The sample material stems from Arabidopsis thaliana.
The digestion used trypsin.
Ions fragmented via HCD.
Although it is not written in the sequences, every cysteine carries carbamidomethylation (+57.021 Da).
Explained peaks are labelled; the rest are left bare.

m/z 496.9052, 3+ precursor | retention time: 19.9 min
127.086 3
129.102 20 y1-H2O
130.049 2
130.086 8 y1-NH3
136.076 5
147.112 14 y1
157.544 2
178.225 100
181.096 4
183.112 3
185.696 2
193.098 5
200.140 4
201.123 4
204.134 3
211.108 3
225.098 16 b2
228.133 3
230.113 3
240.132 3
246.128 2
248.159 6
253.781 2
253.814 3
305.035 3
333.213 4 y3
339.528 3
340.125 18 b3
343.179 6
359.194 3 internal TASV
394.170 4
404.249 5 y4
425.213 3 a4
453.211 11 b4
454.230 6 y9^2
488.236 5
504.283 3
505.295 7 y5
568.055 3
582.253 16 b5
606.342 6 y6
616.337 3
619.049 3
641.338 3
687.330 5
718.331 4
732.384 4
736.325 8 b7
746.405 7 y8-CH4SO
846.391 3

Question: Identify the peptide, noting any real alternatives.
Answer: SHDLEPGM[+15.9949]TTASVK
Certainty: high
Competing matches: none

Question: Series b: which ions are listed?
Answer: b2, b3, b4, b5 and b7.